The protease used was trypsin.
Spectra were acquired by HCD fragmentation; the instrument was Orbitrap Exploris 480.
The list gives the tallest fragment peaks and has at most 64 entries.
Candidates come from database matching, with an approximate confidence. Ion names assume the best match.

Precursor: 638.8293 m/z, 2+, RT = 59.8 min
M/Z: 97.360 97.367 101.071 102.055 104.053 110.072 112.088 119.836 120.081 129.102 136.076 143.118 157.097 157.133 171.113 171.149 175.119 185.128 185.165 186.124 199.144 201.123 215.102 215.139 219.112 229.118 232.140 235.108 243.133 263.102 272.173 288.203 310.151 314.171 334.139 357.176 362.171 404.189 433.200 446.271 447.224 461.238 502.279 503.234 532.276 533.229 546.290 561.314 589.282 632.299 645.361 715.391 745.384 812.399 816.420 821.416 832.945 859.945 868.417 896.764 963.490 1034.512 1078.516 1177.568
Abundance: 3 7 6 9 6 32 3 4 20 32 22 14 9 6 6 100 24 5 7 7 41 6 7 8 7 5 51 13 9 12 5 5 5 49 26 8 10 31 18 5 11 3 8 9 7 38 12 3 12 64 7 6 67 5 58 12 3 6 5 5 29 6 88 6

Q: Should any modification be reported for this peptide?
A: No reportable modification.

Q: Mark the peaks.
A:
102.06 immonium E
112.09 immonium R-NH3
120.08 immonium F
157.13 int(AL-CO)
171.15 a2
175.12 y1
185.13 int(AL)
199.14 b2
201.12 int(VE-CO)
215.10 int(VD)
219.11 int(FA)
229.12 int(VE)
232.14 y2
235.11 int(DF-CO)
263.10 int(DF)
314.17 b3
334.14 int(DFA)
362.17 int(VDF)
404.19 y4
447.22 int(DFAL)
461.24 b4
532.28 b5
533.23 y5
632.30 y6
645.36 b6
745.38 y7
816.42 y8
963.49 y9
1078.52 y10

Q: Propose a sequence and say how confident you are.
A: VVDFALVEGDGR
Match confidence: 99%

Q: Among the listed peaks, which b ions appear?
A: b2, b3, b4, b5 and b6.